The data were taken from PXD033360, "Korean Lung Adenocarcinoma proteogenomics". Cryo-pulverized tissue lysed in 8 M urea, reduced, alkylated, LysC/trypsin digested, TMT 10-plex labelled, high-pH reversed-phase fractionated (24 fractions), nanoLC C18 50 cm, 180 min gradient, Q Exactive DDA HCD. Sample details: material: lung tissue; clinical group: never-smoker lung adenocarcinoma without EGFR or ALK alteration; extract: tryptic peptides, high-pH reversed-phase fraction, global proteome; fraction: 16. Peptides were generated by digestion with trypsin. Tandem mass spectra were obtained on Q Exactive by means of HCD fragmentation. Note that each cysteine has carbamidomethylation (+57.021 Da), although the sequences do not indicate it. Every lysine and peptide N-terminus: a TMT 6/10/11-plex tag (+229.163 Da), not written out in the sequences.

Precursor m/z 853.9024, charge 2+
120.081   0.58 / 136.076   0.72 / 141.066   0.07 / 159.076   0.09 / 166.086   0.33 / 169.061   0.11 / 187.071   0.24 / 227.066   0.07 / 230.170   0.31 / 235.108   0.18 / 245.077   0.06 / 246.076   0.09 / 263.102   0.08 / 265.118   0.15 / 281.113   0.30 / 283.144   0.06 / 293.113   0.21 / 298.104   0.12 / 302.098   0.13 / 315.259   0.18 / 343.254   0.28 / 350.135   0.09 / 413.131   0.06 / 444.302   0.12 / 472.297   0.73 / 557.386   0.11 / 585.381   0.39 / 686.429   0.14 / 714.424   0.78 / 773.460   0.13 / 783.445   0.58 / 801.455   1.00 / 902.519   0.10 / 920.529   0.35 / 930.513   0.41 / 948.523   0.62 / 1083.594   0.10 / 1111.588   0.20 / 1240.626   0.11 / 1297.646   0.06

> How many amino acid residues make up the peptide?
Residue count: 12.

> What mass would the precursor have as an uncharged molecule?
1705.790 Da. Working: subtract the proton mass 1.00728 from the m/z, then multiply by 2.

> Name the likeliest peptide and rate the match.
1. IEIESFYEGEDF, 99%

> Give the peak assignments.
166.086  y1
281.113  y2
343.254  b1
472.297  b2
585.381  b3
714.424  b4
801.455  b5
948.523  b6
1111.588  b7
1240.626  b8
1297.646  b9
263.102  y2-H2O
783.445  b5-H2O
930.513  b6-H2O
315.259  a1
444.302  a2
557.386  a3
686.429  a4
773.460  a5
920.529  a6
1083.594  a7
159.076  int(EG-CO)
169.061  int(EG-H2O)
187.071  int(EG)
227.066  int(ED-H2O)
235.108  int(SF)
245.077  int(ED)
265.118  int(YE-CO)
293.113  int(YE)
302.098  int(GED)
350.135  int(YEG)
120.081  Imm-F
136.076  Imm-Y
230.170  intact tag